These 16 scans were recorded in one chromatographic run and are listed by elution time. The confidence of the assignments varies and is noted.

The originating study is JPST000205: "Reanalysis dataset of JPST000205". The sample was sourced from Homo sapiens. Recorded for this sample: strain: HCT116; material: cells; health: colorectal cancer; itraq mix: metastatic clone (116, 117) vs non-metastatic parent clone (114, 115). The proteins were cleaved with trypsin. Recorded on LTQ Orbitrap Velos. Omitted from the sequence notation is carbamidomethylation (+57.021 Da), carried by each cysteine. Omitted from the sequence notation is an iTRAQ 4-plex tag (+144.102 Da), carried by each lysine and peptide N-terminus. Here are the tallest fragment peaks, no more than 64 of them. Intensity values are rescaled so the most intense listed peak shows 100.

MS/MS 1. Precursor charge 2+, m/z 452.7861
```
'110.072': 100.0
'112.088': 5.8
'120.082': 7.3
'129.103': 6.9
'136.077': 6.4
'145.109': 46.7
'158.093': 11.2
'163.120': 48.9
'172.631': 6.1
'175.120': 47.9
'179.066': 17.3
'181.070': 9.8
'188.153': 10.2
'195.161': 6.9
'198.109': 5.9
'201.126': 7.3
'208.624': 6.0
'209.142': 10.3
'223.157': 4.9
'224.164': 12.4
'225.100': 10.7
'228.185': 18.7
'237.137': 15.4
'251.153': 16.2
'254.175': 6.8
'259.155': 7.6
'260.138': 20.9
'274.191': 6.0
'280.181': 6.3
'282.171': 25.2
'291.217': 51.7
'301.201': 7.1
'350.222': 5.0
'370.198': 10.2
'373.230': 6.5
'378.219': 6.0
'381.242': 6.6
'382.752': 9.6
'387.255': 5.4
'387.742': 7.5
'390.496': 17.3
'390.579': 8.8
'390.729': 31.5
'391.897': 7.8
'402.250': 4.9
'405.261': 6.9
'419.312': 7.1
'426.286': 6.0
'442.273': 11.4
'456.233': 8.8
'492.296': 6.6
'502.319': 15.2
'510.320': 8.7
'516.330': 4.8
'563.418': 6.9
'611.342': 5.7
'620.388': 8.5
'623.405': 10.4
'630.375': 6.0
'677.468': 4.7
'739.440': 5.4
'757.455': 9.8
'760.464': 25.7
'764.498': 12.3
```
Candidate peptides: no confident match

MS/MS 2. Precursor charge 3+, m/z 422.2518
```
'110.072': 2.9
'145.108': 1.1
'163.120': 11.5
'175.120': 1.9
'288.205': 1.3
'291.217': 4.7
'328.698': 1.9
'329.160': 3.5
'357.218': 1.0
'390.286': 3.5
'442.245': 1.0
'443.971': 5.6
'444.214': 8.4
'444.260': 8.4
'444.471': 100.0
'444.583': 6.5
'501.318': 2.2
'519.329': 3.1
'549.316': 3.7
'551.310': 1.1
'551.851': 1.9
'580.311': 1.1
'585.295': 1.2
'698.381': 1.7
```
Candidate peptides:
- SLVGSEGLSK 60%
- ALDVRTSSK 10%
- other 30%
Interpreted peaks, taking the likeliest candidate: 145.108 -> tag ion; 291.217 -> y1; 501.318 -> b4

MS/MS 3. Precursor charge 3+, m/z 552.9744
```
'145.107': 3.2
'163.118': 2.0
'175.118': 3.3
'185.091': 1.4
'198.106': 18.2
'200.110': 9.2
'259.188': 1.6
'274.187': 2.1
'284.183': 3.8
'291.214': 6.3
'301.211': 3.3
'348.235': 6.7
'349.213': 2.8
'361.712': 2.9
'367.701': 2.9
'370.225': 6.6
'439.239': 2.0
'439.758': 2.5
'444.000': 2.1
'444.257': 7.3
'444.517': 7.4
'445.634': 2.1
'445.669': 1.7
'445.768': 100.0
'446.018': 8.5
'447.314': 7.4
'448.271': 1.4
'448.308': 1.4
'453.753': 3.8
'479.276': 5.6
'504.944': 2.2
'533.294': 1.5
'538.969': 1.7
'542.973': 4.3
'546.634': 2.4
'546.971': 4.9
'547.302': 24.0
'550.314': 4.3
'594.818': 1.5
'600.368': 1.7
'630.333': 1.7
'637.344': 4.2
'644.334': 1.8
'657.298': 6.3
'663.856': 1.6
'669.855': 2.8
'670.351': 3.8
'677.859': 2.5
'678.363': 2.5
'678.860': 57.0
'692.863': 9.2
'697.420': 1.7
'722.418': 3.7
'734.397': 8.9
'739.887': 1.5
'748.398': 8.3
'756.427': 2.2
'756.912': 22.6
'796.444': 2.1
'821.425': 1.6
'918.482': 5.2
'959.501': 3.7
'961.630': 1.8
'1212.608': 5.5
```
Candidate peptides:
- RPAGGRPSPSAMGK 98%
Mods: only the fixed ones; Molecular formula: C64[13C]6H121N23[15N]2O19S; Calculated mass: 1655.9133 Da; Precursor mass error: -7.2 ppm; Share of listed intensity explained: 38%; Cleavages seen: 11 of 13
Interpreted peaks: 145.107 -> tag ion; 274.187 -> y1-NH3; 291.214 -> y1; 301.211 -> b1; 348.235 -> y2; 361.712 -> b6-NH3++; 367.701 -> y6++; 370.225 -> b6++; 439.239 -> internal PAGGR; 453.753 -> b8-NH3++; 479.276 -> y3; 546.971 -> precursor-H2O+++; 547.302 -> precursor-NH3+++; 550.314 -> y4; 594.818 -> y11++; 630.333 -> y12++; 637.344 -> y5; 669.855 -> y13-H2O++; 670.351 -> y13-NH3++; 678.860 -> y13++; 722.418 -> b6-NH3; 734.397 -> y6; 821.425 -> y7; 918.482 -> y8

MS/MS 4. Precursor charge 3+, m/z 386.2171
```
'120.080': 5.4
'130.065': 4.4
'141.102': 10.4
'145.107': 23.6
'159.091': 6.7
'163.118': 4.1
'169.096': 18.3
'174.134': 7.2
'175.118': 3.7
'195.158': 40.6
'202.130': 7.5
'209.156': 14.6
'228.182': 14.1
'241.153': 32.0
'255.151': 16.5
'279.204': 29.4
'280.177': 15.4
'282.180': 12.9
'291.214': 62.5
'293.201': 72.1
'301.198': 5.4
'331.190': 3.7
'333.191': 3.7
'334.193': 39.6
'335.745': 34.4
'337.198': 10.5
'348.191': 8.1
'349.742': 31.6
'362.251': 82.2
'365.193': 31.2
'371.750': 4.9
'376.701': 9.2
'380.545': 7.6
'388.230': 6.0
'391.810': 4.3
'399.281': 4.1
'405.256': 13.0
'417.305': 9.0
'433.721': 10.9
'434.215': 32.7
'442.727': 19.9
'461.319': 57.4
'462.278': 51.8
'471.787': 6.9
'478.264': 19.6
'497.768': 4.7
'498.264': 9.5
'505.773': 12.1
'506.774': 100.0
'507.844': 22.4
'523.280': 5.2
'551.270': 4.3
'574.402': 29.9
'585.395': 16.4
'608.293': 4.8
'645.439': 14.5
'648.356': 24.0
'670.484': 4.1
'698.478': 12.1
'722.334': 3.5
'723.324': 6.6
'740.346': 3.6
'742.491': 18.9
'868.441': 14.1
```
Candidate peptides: unknown

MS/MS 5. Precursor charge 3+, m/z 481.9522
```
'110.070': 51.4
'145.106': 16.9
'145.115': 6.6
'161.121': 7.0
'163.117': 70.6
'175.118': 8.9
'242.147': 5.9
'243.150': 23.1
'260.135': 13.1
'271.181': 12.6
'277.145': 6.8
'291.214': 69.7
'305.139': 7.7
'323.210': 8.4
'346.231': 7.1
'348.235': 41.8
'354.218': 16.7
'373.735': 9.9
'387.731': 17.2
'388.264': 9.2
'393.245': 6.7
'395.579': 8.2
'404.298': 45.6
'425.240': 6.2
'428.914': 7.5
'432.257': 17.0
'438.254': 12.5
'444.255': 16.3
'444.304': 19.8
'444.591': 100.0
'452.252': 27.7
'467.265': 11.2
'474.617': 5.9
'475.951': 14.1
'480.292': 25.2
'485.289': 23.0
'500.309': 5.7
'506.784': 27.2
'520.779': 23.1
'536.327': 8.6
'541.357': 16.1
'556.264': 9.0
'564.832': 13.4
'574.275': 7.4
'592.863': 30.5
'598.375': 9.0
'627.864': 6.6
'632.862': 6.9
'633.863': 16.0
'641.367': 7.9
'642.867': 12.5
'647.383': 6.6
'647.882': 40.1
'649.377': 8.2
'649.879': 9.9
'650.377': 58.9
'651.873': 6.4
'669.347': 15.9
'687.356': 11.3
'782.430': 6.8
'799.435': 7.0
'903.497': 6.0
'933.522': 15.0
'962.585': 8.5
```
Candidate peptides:
- DLKEEHLK 90%
Mods: only the fixed ones; Molecular formula: C56[13C]9H110N15[15N]3O18; Calculated mass: 1442.8458 Da; Precursor mass error: -7.7 ppm; Share of listed intensity explained: 32%; Cleavages seen: 7 of 7
Interpreted peaks: 110.070 -> imm. H; 145.106 -> tag ion; 260.135 -> b1; 271.181 -> y3++; 291.214 -> y1; 323.210 -> b3++; 387.731 -> b4++; 395.579 -> y7+++; 404.298 -> y2; 452.252 -> b5++; 475.951 -> precursor-H2O+++; 520.779 -> b6++; 536.327 -> y6++; 541.357 -> y3; 592.863 -> y7++; 799.435 -> y5; 903.497 -> b5

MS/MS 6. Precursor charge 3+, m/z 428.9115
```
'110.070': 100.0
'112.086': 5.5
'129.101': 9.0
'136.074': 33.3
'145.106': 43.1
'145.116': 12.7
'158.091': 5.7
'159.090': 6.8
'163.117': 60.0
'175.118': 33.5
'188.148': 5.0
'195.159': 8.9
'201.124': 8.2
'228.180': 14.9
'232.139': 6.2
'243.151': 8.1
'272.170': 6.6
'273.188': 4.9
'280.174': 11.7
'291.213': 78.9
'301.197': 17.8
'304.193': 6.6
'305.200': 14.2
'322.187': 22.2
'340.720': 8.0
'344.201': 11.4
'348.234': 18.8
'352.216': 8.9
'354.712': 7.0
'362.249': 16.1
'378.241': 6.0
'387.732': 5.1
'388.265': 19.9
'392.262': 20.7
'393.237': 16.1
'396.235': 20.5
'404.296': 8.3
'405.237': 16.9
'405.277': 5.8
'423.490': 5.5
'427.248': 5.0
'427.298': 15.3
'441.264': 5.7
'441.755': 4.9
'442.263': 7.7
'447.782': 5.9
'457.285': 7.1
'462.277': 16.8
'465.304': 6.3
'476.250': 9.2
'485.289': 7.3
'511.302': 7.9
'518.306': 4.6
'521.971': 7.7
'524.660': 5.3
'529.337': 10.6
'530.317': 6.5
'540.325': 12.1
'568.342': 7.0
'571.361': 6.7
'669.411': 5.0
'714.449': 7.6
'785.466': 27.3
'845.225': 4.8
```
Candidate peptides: no confident match

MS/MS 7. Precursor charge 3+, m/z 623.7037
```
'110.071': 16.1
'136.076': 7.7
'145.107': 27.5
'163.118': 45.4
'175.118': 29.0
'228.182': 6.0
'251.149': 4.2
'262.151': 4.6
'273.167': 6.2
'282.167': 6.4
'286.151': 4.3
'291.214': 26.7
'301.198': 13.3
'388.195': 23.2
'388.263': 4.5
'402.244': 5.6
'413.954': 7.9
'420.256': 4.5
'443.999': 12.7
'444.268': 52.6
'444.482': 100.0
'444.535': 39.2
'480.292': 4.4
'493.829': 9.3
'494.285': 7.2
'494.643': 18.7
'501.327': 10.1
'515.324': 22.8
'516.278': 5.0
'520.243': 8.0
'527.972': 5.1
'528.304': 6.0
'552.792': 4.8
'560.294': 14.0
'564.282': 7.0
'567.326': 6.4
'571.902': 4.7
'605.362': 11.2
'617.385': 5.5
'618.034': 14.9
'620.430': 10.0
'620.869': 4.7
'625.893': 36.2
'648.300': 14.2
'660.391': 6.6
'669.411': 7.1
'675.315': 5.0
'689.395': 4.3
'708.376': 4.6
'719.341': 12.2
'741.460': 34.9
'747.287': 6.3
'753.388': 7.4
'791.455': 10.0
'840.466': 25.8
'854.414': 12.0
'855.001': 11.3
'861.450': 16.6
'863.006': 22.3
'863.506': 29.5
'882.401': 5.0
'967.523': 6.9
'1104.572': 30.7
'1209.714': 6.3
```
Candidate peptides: no peptide assigned

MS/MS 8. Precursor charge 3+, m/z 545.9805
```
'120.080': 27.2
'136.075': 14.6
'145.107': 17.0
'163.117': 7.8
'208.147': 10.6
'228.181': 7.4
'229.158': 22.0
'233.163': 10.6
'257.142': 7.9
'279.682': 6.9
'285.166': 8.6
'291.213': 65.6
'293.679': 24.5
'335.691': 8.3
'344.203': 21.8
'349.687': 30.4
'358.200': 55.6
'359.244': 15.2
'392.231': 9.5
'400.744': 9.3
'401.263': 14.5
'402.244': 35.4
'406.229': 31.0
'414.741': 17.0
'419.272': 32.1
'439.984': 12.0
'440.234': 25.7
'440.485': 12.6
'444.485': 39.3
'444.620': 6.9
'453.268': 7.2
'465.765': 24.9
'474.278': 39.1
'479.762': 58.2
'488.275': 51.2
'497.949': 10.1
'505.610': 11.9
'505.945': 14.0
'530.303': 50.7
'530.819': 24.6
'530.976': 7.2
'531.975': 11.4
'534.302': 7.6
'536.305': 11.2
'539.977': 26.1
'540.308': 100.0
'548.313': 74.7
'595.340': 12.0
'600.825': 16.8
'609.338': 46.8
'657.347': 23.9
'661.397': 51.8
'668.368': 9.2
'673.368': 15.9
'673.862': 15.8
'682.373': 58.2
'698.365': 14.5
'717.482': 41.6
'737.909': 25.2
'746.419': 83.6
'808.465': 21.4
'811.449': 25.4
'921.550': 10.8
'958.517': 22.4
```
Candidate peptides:
- RREELFIEQK 95%
Mods: only the fixed ones; Molecular formula: C67[13C]6H122N20[15N]2O20; Calculated mass: 1634.9348 Da; Precursor mass error: -9.2 ppm; Share of listed intensity explained: 61%; Cleavages seen: 9 of 9
Interpreted peaks: 120.080 -> imm. F; 145.107 -> tag ion; 229.158 -> b2++; 285.166 -> b3-NH3++; 291.213 -> y1; 293.679 -> b3++; 349.687 -> b4-NH3++; 358.200 -> b4++; 401.263 -> y2-H2O; 402.244 -> y2-NH3; 406.229 -> b5-NH3++; 414.741 -> b5++; 419.272 -> y2; 479.762 -> b6-NH3++; 488.275 -> b6++; 530.303 -> y3-H2O; 536.305 -> b7-NH3++; 539.977 -> precursor-H2O+++; 540.308 -> precursor-NH3+++; 548.313 -> y3; 600.825 -> b8-NH3++; 609.338 -> b8++; 661.397 -> y4; 668.368 -> y9++; 673.368 -> b9++; 673.862 -> b9++ iso1; 698.365 -> b4-NH3; 808.465 -> y5; 811.449 -> b5-NH3; 921.550 -> y6; 958.517 -> b6-NH3

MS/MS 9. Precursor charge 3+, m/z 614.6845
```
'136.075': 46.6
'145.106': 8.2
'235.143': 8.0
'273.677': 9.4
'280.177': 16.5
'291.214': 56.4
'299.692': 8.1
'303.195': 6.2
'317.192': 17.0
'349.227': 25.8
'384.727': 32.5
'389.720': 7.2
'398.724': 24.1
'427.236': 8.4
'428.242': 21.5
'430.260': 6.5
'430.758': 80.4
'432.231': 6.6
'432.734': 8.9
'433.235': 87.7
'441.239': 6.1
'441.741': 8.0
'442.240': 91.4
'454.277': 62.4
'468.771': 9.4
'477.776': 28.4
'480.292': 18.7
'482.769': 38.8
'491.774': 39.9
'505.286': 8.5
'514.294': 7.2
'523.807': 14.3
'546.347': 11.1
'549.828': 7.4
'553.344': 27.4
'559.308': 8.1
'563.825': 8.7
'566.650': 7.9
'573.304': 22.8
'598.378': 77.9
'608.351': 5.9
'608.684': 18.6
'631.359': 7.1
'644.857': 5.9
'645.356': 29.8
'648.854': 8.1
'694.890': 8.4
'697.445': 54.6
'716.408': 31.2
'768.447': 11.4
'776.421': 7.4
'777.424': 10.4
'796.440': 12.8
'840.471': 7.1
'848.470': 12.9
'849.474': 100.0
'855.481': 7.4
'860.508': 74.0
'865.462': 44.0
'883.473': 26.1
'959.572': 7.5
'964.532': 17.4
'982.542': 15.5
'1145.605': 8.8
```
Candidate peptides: no reliable match

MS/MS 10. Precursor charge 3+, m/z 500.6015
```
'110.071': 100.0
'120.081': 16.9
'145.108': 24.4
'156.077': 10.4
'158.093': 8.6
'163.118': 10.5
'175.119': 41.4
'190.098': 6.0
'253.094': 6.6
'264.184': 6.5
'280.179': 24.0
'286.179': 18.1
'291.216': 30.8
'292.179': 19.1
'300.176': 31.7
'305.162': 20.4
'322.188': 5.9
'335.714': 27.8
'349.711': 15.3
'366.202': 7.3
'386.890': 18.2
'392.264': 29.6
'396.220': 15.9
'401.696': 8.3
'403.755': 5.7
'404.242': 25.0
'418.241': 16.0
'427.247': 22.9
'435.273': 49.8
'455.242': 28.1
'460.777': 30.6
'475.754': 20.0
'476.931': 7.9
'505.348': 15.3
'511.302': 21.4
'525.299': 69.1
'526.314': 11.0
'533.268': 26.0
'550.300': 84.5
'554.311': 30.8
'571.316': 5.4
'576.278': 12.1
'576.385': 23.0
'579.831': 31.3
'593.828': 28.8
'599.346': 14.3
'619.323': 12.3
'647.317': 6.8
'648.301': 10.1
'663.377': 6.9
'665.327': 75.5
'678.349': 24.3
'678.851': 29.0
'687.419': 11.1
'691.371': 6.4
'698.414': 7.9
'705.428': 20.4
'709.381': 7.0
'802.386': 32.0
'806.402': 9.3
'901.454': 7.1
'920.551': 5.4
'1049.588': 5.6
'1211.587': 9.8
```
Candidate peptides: no peptide assigned

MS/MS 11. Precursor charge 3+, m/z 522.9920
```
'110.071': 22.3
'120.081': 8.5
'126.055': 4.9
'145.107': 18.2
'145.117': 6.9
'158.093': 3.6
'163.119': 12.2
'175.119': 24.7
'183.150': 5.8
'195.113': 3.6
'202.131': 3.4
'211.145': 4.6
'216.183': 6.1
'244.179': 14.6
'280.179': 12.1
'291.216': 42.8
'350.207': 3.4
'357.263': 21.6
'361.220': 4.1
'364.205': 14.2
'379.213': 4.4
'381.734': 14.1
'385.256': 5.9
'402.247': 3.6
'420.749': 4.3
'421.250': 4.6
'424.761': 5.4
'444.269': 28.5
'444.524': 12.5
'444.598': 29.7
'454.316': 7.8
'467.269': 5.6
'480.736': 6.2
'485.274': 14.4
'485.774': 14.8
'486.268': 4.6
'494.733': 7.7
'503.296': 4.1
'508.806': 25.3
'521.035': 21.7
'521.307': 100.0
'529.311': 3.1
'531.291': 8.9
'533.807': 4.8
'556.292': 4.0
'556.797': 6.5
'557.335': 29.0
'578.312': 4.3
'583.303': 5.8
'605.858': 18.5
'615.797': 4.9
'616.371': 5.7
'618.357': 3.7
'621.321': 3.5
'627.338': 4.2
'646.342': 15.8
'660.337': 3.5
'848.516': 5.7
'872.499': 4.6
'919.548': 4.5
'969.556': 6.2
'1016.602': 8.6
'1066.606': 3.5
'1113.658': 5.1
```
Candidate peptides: unassigned

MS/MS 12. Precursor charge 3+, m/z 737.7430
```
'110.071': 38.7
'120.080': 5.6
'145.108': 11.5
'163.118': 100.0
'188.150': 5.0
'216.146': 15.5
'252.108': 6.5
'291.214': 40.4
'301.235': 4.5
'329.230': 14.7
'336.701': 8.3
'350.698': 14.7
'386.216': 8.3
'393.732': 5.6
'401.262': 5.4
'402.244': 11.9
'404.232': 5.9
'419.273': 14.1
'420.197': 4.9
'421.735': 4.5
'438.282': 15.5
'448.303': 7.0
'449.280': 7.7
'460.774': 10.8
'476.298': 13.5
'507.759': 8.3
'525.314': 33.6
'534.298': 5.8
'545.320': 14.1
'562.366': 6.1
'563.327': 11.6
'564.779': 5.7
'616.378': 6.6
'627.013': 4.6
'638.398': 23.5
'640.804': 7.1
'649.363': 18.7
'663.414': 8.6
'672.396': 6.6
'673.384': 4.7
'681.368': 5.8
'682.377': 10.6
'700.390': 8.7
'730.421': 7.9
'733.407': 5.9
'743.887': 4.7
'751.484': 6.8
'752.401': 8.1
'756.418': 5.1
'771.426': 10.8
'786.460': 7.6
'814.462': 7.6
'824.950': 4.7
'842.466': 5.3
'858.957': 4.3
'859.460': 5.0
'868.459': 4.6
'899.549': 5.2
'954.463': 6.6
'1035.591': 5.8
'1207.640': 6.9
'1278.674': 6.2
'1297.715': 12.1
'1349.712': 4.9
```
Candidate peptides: no confident match

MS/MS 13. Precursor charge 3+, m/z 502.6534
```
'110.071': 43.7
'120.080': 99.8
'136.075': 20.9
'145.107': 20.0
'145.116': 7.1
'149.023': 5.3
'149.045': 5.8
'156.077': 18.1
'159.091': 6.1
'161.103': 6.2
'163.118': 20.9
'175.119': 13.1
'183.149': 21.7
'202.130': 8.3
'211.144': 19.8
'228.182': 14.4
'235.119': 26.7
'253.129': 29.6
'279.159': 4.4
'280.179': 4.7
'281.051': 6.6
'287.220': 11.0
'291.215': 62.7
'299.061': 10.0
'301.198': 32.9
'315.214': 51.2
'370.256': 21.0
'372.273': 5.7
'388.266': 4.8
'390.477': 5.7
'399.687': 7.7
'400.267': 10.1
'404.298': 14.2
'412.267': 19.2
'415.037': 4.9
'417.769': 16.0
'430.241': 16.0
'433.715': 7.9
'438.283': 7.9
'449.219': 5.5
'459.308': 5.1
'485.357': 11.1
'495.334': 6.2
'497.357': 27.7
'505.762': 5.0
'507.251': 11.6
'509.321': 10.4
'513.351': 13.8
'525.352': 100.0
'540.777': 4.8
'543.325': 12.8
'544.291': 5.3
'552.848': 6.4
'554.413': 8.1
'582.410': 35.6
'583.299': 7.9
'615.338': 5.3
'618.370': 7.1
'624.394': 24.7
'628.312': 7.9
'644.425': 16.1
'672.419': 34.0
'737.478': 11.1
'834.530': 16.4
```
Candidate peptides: no confident match

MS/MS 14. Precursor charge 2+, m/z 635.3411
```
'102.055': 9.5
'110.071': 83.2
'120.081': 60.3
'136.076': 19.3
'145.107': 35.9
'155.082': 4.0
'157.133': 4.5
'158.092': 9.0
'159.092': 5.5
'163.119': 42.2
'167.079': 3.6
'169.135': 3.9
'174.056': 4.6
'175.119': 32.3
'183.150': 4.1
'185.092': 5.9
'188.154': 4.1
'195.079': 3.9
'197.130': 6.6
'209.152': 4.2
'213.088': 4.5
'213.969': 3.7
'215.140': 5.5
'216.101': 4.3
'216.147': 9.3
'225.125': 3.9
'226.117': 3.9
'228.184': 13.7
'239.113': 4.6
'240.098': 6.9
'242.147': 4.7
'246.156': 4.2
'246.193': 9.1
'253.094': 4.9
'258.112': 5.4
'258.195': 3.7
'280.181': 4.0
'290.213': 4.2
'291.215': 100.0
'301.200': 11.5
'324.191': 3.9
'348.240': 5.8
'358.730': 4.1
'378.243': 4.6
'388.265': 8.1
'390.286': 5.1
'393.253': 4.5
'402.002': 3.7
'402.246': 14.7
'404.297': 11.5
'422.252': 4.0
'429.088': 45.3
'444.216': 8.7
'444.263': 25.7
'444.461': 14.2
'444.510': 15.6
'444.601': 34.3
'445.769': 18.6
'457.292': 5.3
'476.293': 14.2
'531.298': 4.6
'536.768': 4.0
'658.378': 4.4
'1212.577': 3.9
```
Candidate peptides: none found

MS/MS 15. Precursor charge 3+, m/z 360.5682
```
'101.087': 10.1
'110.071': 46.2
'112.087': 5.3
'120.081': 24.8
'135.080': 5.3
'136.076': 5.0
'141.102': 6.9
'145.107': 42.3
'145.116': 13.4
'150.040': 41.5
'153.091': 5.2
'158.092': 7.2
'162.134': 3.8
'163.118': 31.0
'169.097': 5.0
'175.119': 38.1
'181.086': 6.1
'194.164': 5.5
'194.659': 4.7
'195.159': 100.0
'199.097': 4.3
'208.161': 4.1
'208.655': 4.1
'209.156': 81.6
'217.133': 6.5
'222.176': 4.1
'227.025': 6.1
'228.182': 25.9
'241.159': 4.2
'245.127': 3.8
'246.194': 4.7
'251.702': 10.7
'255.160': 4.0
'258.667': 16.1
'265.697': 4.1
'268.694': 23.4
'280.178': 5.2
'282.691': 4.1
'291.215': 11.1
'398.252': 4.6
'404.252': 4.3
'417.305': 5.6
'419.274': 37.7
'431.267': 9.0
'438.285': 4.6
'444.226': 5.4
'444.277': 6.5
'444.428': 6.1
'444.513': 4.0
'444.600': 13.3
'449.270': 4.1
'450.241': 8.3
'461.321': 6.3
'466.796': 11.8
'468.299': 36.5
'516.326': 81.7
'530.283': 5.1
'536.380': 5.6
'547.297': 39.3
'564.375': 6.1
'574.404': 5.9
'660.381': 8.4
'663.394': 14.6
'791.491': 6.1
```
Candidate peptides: unassigned

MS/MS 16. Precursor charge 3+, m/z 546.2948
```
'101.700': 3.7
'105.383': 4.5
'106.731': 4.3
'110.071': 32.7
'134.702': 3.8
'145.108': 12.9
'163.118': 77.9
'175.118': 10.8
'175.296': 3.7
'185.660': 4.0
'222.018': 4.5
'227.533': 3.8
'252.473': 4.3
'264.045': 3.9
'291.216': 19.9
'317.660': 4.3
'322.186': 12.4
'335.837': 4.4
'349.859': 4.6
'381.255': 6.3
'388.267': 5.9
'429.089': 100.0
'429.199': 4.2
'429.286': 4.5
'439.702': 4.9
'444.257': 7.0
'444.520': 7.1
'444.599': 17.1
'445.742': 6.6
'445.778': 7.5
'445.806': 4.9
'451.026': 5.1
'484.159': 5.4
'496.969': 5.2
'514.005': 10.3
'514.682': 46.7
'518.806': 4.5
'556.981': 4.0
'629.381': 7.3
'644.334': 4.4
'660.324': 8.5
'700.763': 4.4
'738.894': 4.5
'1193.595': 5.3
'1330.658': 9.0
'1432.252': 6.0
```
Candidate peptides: unknown